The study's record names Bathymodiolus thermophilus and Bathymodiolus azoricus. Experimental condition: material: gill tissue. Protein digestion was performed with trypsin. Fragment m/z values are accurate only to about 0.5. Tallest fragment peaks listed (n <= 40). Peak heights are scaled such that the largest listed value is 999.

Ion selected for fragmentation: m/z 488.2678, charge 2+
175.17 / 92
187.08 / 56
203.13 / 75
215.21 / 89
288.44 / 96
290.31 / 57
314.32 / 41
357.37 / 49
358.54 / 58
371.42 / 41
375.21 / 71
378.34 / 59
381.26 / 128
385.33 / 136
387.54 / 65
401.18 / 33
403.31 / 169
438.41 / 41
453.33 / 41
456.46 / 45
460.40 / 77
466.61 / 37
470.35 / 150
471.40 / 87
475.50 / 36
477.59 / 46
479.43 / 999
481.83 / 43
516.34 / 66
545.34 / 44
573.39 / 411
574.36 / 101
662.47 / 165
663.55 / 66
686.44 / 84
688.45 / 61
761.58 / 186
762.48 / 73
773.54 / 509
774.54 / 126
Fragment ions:
288.44 y2
516.34 y4
573.39 y5
686.44 y6
773.54 y7
203.13 b2
290.31 b3
460.40 b5
688.45 b7
545.34 a6
175.17 y1 or a2
385.33 y3-H2O or b4-H2O
403.31 y3 or b4
479.43 precursor-H2O^2
574.36 y5 13C
774.54 y7 13C
Proposed peptide: AMSLGLDLR
Confidence: almost certain
Mods: none
Theoretical neutral mass: 974.5219 Da
Bonds covered: 5 of 8
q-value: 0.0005
Neutral mass: 974.521 Da
Order not shown by the fragments: A1-M2, L6-D7, L8-R9